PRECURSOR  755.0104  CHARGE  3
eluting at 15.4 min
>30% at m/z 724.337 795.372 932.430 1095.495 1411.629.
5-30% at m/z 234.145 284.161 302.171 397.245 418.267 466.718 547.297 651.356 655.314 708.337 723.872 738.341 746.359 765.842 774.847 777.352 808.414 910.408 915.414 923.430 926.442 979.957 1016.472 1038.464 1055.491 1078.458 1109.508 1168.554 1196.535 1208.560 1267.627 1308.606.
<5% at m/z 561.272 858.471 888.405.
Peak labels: y2 +SK 234.145 | y4 +AL 418.267 | y7 +NFE 808.414 | y8 +D 923.430 | y9 +D 1038.464 | y10 +A 1109.508 | y11 +S 1196.535 | y13 +SQ 1411.629 | y14^2 +H 774.847 | y16^2 +NI 888.405 | y19^2 +GQA 1016.472 | y14-18^2 765.842 | y17-17^2 915.414
Best candidate: GSSGQANIHSQSADDNFEALSK (99%)
PTMs: none; Elemental formula: C92H143N29O38; Bond coverage: 11 of 21; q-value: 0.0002; From protein: Clp R domain-containing protein (PPAR00522_LOCUS7673, A0A7S0V0Q9); Residues: 150-171; Neutral mass: 2262.009 Da; Order taken from the database: G1-S3, G4-A6, N7-I8, S10-Q11, N16-E18, A19-L20, S21-K22

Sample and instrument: Source organism: Polytomella sp. SAG 198.80. Sample conditions: strain: SAG 198.80; material: cells; medium: HAP medium with acetate (1 gC/L); time: exponential growth phase. The peptides result from digestion with trypsin. The measurements were made on Q Exactive HF.